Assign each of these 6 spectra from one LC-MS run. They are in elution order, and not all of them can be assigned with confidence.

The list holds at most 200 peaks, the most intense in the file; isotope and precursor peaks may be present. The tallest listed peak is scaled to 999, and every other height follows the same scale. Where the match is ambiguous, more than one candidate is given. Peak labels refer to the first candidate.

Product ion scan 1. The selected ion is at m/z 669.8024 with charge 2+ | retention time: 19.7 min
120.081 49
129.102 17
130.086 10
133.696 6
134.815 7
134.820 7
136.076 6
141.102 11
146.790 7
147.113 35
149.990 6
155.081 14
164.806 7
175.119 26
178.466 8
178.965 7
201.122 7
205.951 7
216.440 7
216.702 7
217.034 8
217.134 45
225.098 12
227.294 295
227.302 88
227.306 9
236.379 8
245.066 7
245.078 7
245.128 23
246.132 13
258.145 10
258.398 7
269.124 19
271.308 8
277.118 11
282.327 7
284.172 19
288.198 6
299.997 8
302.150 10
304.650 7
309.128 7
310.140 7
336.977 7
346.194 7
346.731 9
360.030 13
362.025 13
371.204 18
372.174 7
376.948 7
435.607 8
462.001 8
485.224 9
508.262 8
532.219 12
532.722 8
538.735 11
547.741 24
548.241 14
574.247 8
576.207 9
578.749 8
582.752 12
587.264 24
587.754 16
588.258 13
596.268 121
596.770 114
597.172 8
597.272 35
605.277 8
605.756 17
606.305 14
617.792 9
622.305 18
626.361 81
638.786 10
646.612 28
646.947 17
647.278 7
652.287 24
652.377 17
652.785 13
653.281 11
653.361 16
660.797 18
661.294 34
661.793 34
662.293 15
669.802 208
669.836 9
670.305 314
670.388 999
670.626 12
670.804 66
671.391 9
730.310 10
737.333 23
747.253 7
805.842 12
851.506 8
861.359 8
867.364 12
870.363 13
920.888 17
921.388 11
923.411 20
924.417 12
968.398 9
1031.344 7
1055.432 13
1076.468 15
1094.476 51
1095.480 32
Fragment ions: immonium F 120.08 | y1-H2O 129.10 | y1-NH3 130.09 | y1 147.11 | a2 217.13 | b2 245.13 | int(PGN) 269.12 | y2 284.17 | b3 302.15 | y3 371.20 | y4 508.26 | y9-H2O^2+ 538.74 | y9^2+ 547.74 | y9^2+ M+1 548.24 | y10-H2O^2+ 587.26 | y10^2+ 596.27 | y10^2+ M+1 596.77 | y10^2+ M+2 597.27 | y5-NH3 605.28 | y5 622.31 | precursor-H2O^2+ 660.80 | precursor-NH3^2+ 661.29 | precursor-NH3^2+ M+1 661.79 | precursor-NH3^2+ M+2 662.29 | precursor^2+ 669.80 | precursor^2+ M+1 670.31 | precursor^2+ M+2 670.80 | y6 737.33 | y7 923.41 | y7 M+1 924.42 | b8 968.40 | b9 1055.43 | y9-H2O 1076.47 | y9 1094.48 | y9 M+1 1095.48
Putative peptide: FPGNWDNHSHK (confidence 0.99)

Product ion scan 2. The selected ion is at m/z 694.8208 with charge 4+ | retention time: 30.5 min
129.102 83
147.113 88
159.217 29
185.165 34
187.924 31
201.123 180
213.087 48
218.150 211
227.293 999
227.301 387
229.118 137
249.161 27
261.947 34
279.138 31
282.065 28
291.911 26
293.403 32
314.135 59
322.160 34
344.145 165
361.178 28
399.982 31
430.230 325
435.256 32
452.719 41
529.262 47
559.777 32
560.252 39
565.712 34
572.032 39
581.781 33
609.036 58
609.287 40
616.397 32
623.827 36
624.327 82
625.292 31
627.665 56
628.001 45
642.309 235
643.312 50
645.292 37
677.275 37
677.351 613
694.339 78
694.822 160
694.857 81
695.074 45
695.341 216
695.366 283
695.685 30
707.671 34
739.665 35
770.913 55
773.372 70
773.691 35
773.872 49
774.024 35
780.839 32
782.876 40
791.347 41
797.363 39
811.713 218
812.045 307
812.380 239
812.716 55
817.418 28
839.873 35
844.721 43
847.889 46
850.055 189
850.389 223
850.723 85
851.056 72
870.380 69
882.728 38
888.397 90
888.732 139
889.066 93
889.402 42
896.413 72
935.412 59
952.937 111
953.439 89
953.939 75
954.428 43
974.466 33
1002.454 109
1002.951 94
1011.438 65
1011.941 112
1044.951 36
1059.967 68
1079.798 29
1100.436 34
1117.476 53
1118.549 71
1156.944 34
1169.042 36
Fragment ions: y1-H2O 129.10 | y1 147.11 | a2 201.12 | y2 218.15 | b2 229.12 | int(DPT) 314.14 | b3 344.15 | y4 430.23 | int(PTDSK) 529.26 | y10^2+ 559.78 | y21^4+ 609.04 | y21^4+ M+1 609.29 | y11^2+ 623.83 | y6 642.31 | y6 M+1 643.31 | precursor^4+ 694.82 | precursor^4+ M+1 695.07 | y21^3+ 811.71 | y21^3+ M+1 812.05 | y21^3+ M+2 812.38 | y21^3+ M+3 812.72 | y22^3+ 850.06 | y22^3+ M+1 850.39 | y22^3+ M+2 850.72 | y22^3+ M+3 851.06 | y23^3+ 888.40 | y23^3+ M+1 888.73 | y23^3+ M+2 889.07 | y23^3+ M+3 889.40 | y15^2+ 896.41 | y16^2+ 952.94 | y16^2+ M+1 953.44 | y16^2+ M+2 953.94 | b17^2+ 1011.44 | b17^2+ M+1 1011.94 | y10 1118.55
Putative peptide: IDDPTDSKP(+15.99)EDWDKPEHIPDPDAK (confidence 0.45); IDDP(+15.99)TDSKPEDWDKPEHIPDPDAK (confidence 0.20); IDDPTDSKPEDW(+15.99)DKPEHIPDPDAK (confidence 0.05)

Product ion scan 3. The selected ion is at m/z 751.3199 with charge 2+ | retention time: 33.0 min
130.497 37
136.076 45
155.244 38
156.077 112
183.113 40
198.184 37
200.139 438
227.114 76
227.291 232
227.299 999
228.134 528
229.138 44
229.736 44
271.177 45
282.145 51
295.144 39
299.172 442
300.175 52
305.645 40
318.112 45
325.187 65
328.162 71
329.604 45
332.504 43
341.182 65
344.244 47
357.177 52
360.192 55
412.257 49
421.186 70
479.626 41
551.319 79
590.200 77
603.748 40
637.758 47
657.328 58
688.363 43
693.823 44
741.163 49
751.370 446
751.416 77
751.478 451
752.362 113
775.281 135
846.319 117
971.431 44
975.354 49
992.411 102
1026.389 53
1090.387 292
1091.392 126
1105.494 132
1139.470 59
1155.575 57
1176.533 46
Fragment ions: a2 200.14 | b2 228.13 | b2 M+1 229.14 | a3 271.18 | b3-NH3 282.15 | b3 299.17 | b3 M+1 300.18 | b4 412.26 | y4 590.20 | y11^2+ 637.76 | y6 775.28 | y7 846.32 | y8 975.35 | y9-H3PO4 992.41 | y9-CH4SO 1026.39 | y9 1090.39 | y9 M+1 1091.39 | y10-H3PO4 1105.49 | y10-CH4SO 1139.47 | b11 1155.58 | y11-H3PO4 1176.53
Putative peptide: NLALDEAGQRST(+79.97)M(+15.99) (confidence 0.75); NLALDEAGQRS(+79.97)TM(+15.99) (confidence 0.25)

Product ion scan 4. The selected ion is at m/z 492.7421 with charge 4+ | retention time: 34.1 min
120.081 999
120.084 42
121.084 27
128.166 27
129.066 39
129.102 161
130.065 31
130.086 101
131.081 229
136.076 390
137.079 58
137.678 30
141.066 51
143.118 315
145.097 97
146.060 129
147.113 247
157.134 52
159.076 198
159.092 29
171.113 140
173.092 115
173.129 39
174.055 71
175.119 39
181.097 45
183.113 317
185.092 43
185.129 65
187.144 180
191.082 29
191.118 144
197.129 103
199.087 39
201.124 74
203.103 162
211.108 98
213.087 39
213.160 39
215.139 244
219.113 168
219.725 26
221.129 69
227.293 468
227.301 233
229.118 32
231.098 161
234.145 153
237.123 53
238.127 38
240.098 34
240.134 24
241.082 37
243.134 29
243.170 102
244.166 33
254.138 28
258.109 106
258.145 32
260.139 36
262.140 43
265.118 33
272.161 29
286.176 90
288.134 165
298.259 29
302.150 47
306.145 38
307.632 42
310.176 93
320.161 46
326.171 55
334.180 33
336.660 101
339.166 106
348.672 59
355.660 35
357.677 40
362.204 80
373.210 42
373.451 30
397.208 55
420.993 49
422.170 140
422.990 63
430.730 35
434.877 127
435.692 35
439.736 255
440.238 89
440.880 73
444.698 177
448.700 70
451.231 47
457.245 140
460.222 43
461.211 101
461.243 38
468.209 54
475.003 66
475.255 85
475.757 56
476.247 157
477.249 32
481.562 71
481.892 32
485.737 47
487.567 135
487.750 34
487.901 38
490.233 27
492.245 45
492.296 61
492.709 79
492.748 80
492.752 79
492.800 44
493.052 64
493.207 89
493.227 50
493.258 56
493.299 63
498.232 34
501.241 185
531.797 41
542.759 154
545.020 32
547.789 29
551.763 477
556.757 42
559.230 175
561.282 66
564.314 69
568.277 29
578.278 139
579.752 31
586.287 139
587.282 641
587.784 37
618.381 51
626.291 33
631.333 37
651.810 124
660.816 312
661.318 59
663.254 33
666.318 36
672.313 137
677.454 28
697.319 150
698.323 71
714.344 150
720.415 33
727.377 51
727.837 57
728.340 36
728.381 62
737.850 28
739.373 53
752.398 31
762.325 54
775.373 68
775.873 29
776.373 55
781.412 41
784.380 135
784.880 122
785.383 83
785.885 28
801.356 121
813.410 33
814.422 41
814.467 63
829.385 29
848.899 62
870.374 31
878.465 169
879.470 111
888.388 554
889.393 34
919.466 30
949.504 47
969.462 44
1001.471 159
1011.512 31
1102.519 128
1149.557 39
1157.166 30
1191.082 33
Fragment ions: y1-H2O 129.10 | y1-NH3 130.09 | immonium Y 136.08 | immonium Y M+1 137.08 | a2 143.12 | y1 147.11 | immonium W 159.09 | b2 171.11 | y3-NH3^2+ 173.09 | a3 244.17 | y2-NH3 258.15 | b3 272.16 | y3 362.20 | b9-H2O^2+ 461.24 | y4 476.25 | y4 M+1 477.25 | b11-H2O^2+ 561.28 | y5 666.32 | y12^2+ 727.84 | y12^2+ M+1 728.34 | b13-H2O^2+ 737.85 | y13-H2O^2+ 775.37 | y13-H2O^2+ M+1 775.87 | y13-H2O^2+ M+2 776.37 | y13^2+ 784.38 | y13^2+ M+1 784.88 | y13^2+ M+2 785.38 | y13^2+ M+3 785.89 | y6 829.39 | y14^2+ 848.90
Putative peptide: AVTELGRPDAEYW(+3.99)NSQK (confidence 0.35)

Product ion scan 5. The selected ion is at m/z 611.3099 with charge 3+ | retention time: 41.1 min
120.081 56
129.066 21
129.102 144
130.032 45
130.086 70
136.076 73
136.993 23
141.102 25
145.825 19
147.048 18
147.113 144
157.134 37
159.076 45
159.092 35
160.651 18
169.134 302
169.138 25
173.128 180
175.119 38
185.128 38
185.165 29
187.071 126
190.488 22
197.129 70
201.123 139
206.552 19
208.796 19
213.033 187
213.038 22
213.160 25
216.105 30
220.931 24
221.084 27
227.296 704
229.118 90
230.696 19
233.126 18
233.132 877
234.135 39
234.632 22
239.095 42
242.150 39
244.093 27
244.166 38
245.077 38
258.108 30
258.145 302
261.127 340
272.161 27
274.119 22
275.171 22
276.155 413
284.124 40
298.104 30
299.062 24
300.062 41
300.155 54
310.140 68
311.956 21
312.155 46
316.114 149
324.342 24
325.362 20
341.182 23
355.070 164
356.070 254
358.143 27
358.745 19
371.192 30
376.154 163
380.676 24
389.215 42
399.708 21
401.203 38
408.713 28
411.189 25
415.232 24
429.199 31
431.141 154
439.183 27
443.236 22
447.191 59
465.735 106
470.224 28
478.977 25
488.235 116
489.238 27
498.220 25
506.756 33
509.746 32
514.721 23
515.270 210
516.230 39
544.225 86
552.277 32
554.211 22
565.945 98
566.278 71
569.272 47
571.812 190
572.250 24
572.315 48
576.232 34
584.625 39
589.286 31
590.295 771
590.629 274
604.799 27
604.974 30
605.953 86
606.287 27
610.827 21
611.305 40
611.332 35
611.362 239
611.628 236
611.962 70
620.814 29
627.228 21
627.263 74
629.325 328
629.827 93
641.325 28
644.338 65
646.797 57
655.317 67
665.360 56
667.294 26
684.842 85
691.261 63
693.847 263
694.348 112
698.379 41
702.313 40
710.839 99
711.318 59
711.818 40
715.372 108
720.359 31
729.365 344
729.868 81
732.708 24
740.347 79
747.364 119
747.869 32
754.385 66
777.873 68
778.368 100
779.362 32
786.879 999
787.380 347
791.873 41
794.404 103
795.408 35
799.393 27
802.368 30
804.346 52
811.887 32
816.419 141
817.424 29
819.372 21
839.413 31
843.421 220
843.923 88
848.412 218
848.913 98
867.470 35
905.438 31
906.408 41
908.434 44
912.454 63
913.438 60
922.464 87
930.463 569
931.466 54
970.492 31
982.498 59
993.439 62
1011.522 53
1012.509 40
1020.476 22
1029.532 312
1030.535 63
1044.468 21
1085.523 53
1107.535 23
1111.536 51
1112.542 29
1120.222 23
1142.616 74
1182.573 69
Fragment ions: no ion series assigned
Putative peptide: none found

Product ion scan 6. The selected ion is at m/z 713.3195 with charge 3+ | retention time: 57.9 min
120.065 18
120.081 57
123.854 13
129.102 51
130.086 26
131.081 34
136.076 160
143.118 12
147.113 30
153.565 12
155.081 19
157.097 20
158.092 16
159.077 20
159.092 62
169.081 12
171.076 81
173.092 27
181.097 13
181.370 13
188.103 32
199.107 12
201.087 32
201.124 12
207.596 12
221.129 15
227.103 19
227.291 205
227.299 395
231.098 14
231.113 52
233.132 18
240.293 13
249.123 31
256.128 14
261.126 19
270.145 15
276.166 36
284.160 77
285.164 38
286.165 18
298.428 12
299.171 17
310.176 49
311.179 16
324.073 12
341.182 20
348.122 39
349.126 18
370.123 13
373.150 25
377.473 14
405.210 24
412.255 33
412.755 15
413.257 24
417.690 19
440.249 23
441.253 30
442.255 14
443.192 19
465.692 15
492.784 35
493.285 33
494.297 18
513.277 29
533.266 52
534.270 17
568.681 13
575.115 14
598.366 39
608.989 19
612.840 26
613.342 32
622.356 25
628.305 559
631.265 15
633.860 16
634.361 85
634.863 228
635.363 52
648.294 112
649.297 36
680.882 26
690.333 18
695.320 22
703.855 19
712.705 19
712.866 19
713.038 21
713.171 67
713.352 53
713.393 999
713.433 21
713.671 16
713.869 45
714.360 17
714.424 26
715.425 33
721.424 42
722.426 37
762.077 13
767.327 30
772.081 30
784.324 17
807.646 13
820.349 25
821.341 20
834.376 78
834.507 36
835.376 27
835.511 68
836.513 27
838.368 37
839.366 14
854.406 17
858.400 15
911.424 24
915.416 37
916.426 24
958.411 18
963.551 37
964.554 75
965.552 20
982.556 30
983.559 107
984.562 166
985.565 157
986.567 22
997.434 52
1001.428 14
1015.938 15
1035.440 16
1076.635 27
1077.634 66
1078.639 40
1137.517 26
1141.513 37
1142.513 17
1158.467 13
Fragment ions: immonium Y 136.08 | y1-NH3 158.09 | immonium W 159.09 | y2 276.17 | y3 405.21 | y6^2+ 417.69 | y4 533.27 | y4 M+1 534.27 | y5-NH3 631.27 | y5 648.29 | y5 M+1 649.30 | y6 834.38 | y6 M+1 835.38 | b7 858.40 | b8 915.42 | b8 M+1 916.43 | y7 997.43 | b10 1141.51 | b10 M+1 1142.51
Putative peptide: APW(+3.99)IEQEGPEYWDQETR (confidence 0.30); APWIEQEGPEYW(+3.99)DQETR (confidence 0.10)

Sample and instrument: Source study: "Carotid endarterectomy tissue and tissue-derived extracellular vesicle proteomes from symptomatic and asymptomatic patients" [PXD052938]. Organism: Homo sapiens. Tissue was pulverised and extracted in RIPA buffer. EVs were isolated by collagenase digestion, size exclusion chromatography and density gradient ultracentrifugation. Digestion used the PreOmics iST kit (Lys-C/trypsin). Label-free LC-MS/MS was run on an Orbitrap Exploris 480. The enzyme used for digestion was trypsin. The measurements used Orbitrap Exploris 480 as the mass spectrometer and HCD for fragmentation.